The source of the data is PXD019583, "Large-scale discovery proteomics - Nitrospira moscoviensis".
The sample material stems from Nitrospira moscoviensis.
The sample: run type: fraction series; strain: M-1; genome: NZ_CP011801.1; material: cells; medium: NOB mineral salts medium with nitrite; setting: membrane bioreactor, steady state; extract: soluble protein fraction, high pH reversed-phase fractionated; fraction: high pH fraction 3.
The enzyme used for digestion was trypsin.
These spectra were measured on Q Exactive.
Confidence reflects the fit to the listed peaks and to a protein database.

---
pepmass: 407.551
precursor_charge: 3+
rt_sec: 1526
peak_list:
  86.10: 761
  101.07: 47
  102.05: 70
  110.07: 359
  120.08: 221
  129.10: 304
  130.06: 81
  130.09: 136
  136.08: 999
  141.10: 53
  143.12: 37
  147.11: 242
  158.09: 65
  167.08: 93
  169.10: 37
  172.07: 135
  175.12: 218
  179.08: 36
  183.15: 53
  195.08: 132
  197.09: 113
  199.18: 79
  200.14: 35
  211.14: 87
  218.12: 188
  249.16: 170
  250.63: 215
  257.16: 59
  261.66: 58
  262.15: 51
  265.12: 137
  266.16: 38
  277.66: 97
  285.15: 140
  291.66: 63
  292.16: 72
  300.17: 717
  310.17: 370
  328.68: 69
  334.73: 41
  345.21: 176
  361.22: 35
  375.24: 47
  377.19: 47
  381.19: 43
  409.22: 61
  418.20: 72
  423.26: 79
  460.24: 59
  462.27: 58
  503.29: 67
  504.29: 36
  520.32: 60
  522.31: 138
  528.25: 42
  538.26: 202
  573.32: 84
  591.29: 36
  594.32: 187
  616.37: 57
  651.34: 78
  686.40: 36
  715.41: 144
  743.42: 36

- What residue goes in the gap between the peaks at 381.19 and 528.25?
  A gap of 147.06 fits phenylalanine (F), residue mass 147.07.

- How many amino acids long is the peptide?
  Its length is 10 residues.

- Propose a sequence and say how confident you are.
  HKDFVGNIYK
Probability correct: 99%

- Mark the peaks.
  86.10	L/I immonium
110.07	H immonium
120.08	F immonium
129.10	y1-H2O
130.09	y1-NH3
136.08	Y immonium
147.11	y1
285.15	int GNI
292.16	y2-H2O
310.17	y2
381.19	b3
423.26	y3
528.25	b4
594.32	y5

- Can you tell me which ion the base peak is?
  At m/z 136.08: Y immonium, corresponding to the immonium ion of tyrosine.

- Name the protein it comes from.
  Ribonuclease G (rng, A0A0K2G8M1), residues 34 to 43.